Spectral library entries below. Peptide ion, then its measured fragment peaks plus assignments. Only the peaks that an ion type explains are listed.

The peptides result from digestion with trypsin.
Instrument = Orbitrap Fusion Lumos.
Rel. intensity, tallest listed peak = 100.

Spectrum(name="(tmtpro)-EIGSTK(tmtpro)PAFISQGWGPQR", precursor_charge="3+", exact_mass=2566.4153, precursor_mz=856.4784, m_z=[1343.684, 612.875, 434.257, 915.441, 1067.594, 770.454, 1028.525, 1011.047, 547.341, 1175.592, 457.251, 696.921, 700.352, 826.993, 440.225, 792.440, 305.214, 888.494, 604.362, 175.119, 850.473, 383.204, 963.053, 828.407, 691.394, 406.262, 643.333, 982.535, 400.229, 519.345, 1326.661, 683.323, 774.431, 939.022, 603.868, 934.545, 2021.081, 1775.987, 316.166, 226.118, 283.140], I=[100, 52, 34, 28, 24, 21, 18, 18, 15, 14, 14, 13, 13, 12, 11, 10, 10, 10, 8, 8, 8, 8, 7, 7, 6, 6, 6, 5, 4, 4, 4, 3, 3, 3, 3, 3, 2, 2, 2, 2, 1], assignment=["y12", "b6^2+", "b1", "y8", "y17^2+", "b9^2+", "y9", "y16^2+", "b2", "y10", "y4", "b8^2+", "y6", "b10^2+", "y4-NH3", "b5", "tag ion", "y13^2+", "b3", "y1", "precursor-H2O^3+", "y3-NH3", "b13^2+", "y7", "b4", "a1", "y5", "y15^2+", "y3", "a2", "y12-NH3", "y6-NH3", "b5-H2O", "y14^2+", "b6-H2O^2+", "b12^2+", "y16", "y13", "internal-PAF", "internal-PQ", "internal-GPQ"])
Estimated probability: 99%

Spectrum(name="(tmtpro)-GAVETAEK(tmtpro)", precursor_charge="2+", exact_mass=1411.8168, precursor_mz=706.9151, m_z=[661.382, 433.272, 451.320, 881.489, 532.341, 762.433, 962.512, 752.447, 833.468, 580.362, 651.398, 305.214, 980.552, 362.235, 697.911, 863.478, 744.422], I=[100, 99, 97, 94, 78, 78, 75, 66, 64, 61, 61, 44, 37, 36, 29, 22, 18], assignment=["b4", "b2", "y1", "y5", "b3", "b5", "b7", "y4", "b6", "y2", "y3", "tag ion", "y6", "b1", "precursor-H2O^2+", "y5-H2O", "b5-H2O"])
Estimated probability: 99%

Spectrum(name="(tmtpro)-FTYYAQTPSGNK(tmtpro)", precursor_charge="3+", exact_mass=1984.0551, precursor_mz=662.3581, m_z=[716.392, 806.467, 879.454, 136.075, 709.413, 403.737, 950.495, 622.383, 553.328, 451.319, 452.284, 305.214, 851.460, 1078.551, 565.360, 688.397, 698.382, 200.102, 535.319, 907.514, 454.261, 212.102, 692.393, 395.223, 922.495, 230.112], I=[100, 64, 59, 42, 38, 35, 32, 28, 24, 23, 13, 13, 12, 12, 12, 11, 10, 8, 7, 7, 6, 5, 4, 4, 4, 4], assignment=["b3", "y5", "b4", "immonium Y", "y4", "y5^2+", "b5", "y3", "b2", "y1", "b1", "tag ion", "a4", "b6", "y2", "a3", "b3-H2O", "internal-AQ", "b2-H2O", "y6", "y6^2+", "internal-QT-H2O", "y4-NH3", "y5-NH3^2+", "a5", "internal-QT"])
Estimated probability: 99%

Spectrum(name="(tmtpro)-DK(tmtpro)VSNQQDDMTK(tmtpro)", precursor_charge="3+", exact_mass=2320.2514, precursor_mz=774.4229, m_z=[768.749, 819.931, 451.320, 683.407, 552.367, 762.418, 798.431, 913.461, 420.240, 640.875, 576.847, 704.903, 476.309, 305.214, 768.419, 1370.653, 951.514, 885.452, 426.775, 811.421, 519.825, 935.974, 1152.685, 852.541, 1638.852, 1283.627, 1169.583, 951.618, 1280.744, 1469.719, 926.970, 810.926, 1152.555, 1523.837, 1352.647, 1353.626], I=[100, 73, 65, 62, 60, 50, 50, 48, 41, 40, 37, 36, 30, 29, 26, 26, 21, 16, 14, 13, 12, 11, 11, 11, 11, 11, 10, 10, 9, 9, 9, 7, 6, 5, 4, 4], assignment=["precursor-NH3^3+", "b9^2+", "y1", "y3", "y2", "b8^2+", "y4", "y5", "b1", "b6^2+", "b5^2+", "b7^2+", "b3^2+", "tag ion", "precursor-H2O^3+", "y9", "y11^2+", "b10^2+", "b2^2+", "b9-NH3^2+", "b4^2+", "b11^2+", "b5", "b2", "b9", "y8", "y7", "b3", "b6", "y10", "b11-H2O^2+", "b9-H2O^2+", "y7-NH3", "b8", "y9-H2O", "y9-NH3"])
Estimated probability: 99%